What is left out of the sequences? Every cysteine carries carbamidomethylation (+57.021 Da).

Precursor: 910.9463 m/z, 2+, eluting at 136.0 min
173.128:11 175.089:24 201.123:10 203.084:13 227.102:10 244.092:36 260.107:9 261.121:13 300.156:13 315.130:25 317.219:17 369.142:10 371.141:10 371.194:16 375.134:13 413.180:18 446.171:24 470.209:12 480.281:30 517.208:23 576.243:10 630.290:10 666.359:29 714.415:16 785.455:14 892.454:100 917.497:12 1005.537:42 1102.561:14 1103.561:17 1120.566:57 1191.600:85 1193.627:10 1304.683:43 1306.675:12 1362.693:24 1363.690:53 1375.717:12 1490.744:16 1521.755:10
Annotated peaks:
- 317.219: y(3)
- 480.281: y(4)
- 666.359: y(5)
- 892.454: y(7)
- 1005.537: y(8)
- 1120.566: y(9)
- 1191.600: y(10)
- 1304.683: y(11)
- 1375.717: y(12)
- 1490.744: y(13)
- 203.084: b(2)
- 446.171: b(4)
- 517.208: b(5)
- 630.290: b(6)
- 1102.561: y(9)-H2O
- 175.089: a(2)
- 227.102: internal-PE
- 244.092: internal-QD
- 260.107: internal-MQ
- 300.156: internal-DAL
- 315.130: internal-QDA
- 371.194: internal-DALA
- 375.134: internal-MQD
- 413.180: internal-PEW
- 576.243: internal-PEWY
- 1103.561: y(9)-H2O iso1
Hits:
1. AMQDALADLPEWYGIK, 0.99
Elemental formula: C83H125N19O25S; Calculated monoisotopic mass: 1819.8815 Da; Matched intensity: 76%; From protein: Leucine--tRNA ligase, mitochondrial (LARS2, Q15031); Position in protein: 251-266; Species: Homo sapiens; Observed mass: 1819.878 Da

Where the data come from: Origin (species): Homo sapiens. Sample details: material: retinal pigment epithelium, organelle-enriched fraction; clinical group: early AMD (Minnesota Grading System stage 2). Protease: trypsin. MS/MS acquired on Orbitrap Fusion Lumos.